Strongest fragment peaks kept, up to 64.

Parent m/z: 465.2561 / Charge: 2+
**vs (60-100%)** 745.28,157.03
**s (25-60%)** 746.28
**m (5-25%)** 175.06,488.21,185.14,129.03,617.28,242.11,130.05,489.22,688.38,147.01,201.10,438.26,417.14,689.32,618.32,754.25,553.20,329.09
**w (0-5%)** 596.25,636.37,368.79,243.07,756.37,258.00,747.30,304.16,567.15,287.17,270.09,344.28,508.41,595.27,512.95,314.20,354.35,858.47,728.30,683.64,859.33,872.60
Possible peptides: {"ALGAEALER": "strong", "AIGAEALER": "very weak"}
Mass alone cannot separate the I and L versions.
Molecular formula: C39H68N12O14
Calculated monoisotopic mass: 928.4978 Da
Precursor error: -0.2 ppm
Cleavages seen: 8 of 8
Measured neutral mass: 928.498 Da
Assignments (first sequence): 157.03 [a2 or y1-H2O], 175.06 [y1], 185.14 [b2], 242.11 [b3], 287.17 [y2-NH3], 304.16 [y2], 417.14 [y3], 488.21 [y4], 617.28 [y5], 618.32 [y5 isotope], 688.38 [y6], 728.30 [y7-NH3], 745.28 [y7], 746.28 [y7 isotope], 858.47 [y8], 859.33 [y8 isotope]

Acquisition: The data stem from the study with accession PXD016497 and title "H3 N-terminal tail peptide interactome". Species of origin: Xenopus laevis. Recorded for this sample: material: egg extract; extract: biotinylated H3.3 N-terminal tail peptide pull-down, streptavidin beads. The sample was digested using trypsin. The instrument in this experiment was Orbitrap Fusion; ions were fragmented by HCD. Fragments were measured at unit resolution, so match them within 0.5 m/z.